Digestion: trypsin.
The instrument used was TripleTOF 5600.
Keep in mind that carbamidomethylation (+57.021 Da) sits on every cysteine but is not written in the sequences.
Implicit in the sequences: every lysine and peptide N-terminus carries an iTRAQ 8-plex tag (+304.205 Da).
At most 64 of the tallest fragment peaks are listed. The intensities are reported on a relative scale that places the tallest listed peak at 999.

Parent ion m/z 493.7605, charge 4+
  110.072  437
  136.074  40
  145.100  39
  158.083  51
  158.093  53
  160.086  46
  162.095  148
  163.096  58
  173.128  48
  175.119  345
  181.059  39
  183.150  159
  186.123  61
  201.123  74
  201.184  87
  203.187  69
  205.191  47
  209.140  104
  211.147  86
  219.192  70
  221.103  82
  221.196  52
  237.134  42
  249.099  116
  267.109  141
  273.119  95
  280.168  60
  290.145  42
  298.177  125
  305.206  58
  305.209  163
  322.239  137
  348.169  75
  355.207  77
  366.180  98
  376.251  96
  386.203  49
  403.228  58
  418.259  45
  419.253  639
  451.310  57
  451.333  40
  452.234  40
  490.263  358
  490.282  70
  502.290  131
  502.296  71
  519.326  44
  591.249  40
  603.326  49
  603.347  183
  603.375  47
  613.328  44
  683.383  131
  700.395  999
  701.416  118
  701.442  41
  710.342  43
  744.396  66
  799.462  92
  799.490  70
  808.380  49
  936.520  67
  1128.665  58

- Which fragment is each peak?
  immonium H at 110.07, y1-NH3 at 158.09, LS-CO internal at 173.13, y1 at 175.12, LS internal at 201.12, HV-CO internal at 209.14, HV internal at 237.13, EH-H2O internal at 249.10, EH internal at 267.11, y2-NH3 at 273.12, y2 at 290.15, PLS internal at 298.18, cleaved tag at 305.21, y3-NH3 at 386.20, y3 at 403.23, b1 at 419.25, y4 at 490.26, b2-CH4SO at 502.29, y5 at 603.35, y6 at 700.40, y7 at 799.46, b4 at 808.38, y8 at 936.52

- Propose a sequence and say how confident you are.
  NM(+15.99)QNVEHVPLSLDR
Chance of being right: 99%
Other candidates: none close